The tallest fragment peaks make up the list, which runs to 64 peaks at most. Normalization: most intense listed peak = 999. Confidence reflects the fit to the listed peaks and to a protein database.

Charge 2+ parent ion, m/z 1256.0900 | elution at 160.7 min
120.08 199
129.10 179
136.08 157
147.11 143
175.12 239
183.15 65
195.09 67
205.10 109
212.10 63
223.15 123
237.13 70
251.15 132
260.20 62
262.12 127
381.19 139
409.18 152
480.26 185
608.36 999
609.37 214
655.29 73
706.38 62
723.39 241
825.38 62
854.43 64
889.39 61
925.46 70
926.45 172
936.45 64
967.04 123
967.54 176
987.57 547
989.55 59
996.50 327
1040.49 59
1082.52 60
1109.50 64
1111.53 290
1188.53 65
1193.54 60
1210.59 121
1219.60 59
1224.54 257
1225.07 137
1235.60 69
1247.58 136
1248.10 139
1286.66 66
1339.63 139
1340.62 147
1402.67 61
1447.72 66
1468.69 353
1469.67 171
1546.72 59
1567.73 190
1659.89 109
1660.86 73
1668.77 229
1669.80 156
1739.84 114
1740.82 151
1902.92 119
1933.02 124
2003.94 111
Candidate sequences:
#1 GFGFVTYATVEEVDAAMN[+0.9840]ARPHK (0.90)
Modifications: deamidation on N18 | Formula: C112H167N29O35S | Explained intensity: 50% | Bond coverage: 17 of 22 | Order taken from the database: G1-F2, A8-T9, A19-H22
Annotation: 147.11: y1, 608.36: y5, 723.39: y6, 854.43: y7, 925.46: y8, 996.50: y9, 1111.53: y10, 1210.59: y11, 1339.63: y12, 1468.69: y13, 1567.73: y14, 1739.84: y16, 1902.92: y17, 2003.94: y18, 205.10: b2, 262.12: b3, 409.18: b4, 129.10: y1-18, 825.38: b8-18, 926.45: b9-18, 381.19: a4, 1247.58: p-17^2+, 120.08: imm(F), 136.08: imm(Y)

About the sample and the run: The sample under study is from Homo sapiens. Sample details: run type: fraction series; strain: HEK293; material: cells; dose: 250 µg peptide; fraction: 03. Digestion was done with trypsin. Note that fragmentation was by HCD.